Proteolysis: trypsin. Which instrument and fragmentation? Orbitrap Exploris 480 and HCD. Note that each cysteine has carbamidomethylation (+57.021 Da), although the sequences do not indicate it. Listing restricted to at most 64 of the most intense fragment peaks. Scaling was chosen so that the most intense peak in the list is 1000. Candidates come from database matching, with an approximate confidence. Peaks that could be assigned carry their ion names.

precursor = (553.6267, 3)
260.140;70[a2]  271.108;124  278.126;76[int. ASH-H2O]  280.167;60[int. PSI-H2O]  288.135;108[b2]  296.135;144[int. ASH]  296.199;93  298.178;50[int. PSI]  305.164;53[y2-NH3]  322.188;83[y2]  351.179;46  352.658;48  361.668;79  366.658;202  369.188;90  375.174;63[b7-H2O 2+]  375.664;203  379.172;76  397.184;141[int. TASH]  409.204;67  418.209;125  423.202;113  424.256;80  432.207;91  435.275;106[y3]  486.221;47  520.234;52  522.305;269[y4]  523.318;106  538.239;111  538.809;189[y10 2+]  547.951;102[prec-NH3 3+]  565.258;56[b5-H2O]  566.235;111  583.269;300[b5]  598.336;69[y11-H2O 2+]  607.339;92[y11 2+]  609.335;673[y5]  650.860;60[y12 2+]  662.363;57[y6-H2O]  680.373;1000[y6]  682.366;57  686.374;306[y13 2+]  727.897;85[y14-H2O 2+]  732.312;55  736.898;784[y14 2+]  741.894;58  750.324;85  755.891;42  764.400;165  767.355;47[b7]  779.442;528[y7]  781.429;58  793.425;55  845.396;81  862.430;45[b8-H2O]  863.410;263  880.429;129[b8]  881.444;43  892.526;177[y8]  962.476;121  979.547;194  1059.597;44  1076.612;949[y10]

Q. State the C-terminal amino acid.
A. Arginine, written R.

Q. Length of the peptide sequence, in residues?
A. Number of residues: 15.

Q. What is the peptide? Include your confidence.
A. WTASHPSIVASSLFR
Probability correct: 99%

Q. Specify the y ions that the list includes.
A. y2, y3, y4, y5, y6, y7, y8, y10, y11, y12, y13 and y14.

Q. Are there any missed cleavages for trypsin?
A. None present.

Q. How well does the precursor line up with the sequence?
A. By calculation the m/z is 553.6265, which means an error of +0.4 ppm.